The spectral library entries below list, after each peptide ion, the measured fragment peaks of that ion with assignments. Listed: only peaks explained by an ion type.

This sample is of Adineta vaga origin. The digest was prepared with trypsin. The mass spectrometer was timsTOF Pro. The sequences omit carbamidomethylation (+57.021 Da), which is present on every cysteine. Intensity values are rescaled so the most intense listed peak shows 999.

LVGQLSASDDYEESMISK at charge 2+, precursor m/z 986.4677
213.16 (12) (b2)
234.15 (45) (y2)
299.17 (39) (internal GQL)
347.23 (36) (y3)
370.24 (15) (a4)
386.21 (26) (internal GQLS)
398.24 (53) (b4)
478.27 (18) (y4)
483.33 (34) (a5)
511.33 (108) (b5)
565.31 (48) (y5)
580.34 (22) (b6-18)
598.36 (17) (b6)
651.38 (44) (b7-18)
669.40 (35) (b7)
694.35 (18) (y6)
756.42 (20) (b8)
778.84 (13) (y14-18^2)
823.38 (40) (y7)
871.89 (15) (y16-17^2)
1101.46 (13) (y9)
1102.47 (15) (y9 isotope)
1149.55 (12) (b11)
1216.50 (15) (y10)
1303.54 (116) (y11)
1374.58 (86) (y12)
1461.60 (70) (y13)
1702.75 (74) (y15)
1759.77 (100) (y16)
1858.84 (57) (y17)
1971.92 (999) (precursor)
Probability: 0.99

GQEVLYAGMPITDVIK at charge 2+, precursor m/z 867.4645
298.10 (59) (b3-17)
315.13 (474) (b3)
386.20 (107) (a4)
397.17 (75) (b4-17)
414.20 (388) (b4)
474.29 (40) (y4)
505.27 (51) (internal EVLY)
509.27 (100) (b5-18)
510.26 (82) (b5-17)
526.29 (32) (internal PITDV)
527.29 (366) (b5)
575.34 (133) (y5)
639.37 (55) (internal PITDVI)
662.36 (99) (a6)
673.32 (54) (b6-17)
690.35 (382) (b6)
733.39 (92) (a7)
761.38 (356) (b7)
785.48 (806) (y7)
818.41 (149) (b8)
916.52 (249) (y8)
931.42 (70) (b9-18)
973.54 (932) (y9)
1044.58 (999) (y10)
1207.64 (876) (y11)
1320.72 (382) (y12)
1419.79 (105) (y13)
1548.83 (31) (y14)
Probability: 0.99

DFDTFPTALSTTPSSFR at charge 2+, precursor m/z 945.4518
235.11 (29) (a2)
263.10 (24) (b2)
378.13 (43) (b3)
383.23 (18) (internal PTAL)
451.18 (30) (a4)
461.17 (229) (b4-18)
479.18 (293) (b4)
593.30 (260) (y5)
598.25 (99) (a5)
608.24 (384) (b5-18)
626.25 (208) (b5)
694.35 (109) (y6)
706.36 (61) (y13^2)
723.30 (25) (b6)
877.37 (79) (b8-18)
882.43 (297) (y8)
895.39 (71) (b8)
995.52 (151) (y9)
1008.47 (60) (b9)
1066.55 (84) (y10)
1095.49 (25) (b10)
1167.60 (70) (y11)
1246.65 (20) (y12-18)
1264.66 (999) (y12)
1411.72 (150) (y13)
Probability: 0.99

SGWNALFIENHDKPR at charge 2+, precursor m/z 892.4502
400.27 (42) (y3)
445.19 (23) (b4)
499.19 (35) (b5-17)
516.22 (72) (b5)
601.31 (34) (a6)
629.30 (41) (b6)
652.35 (32) (y5)
748.38 (13) (y6-18)
759.35 (17) (b7-17)
766.39 (43) (y6)
878.41 (12) (y7-17)
883.44 (51) (precursor-18^2)
889.45 (10) (b8)
895.44 (70) (y7)
1008.52 (86) (y8)
1155.59 (84) (y9)
1268.68 (36) (y10)
1339.70 (28) (y11)
1453.76 (77) (y12)
1639.85 (10) (y13)
1783.89 (999) (precursor)
Probability: 0.99

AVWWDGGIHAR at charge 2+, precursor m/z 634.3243
246.16 (22) (y2)
345.17 (80) (internal WW-28)
357.19 (54) (b3)
366.19 (16) (y3-17)
373.17 (41) (internal WW)
383.22 (88) (y3)
488.19 (50) (internal WWD)
496.30 (24) (y4)
515.28 (10) (a4)
543.27 (16) (b4)
553.32 (68) (y5)
610.34 (495) (y6)
658.30 (13) (b5)
715.32 (12) (b6)
725.37 (999) (y7)
772.35 (15) (b7)
894.42 (111) (y8-17)
911.45 (907) (y8)
1080.50 (186) (y9-17)
1097.53 (484) (y9)
1196.60 (27) (y10)
1267.63 (62) (precursor)
Probability: 0.99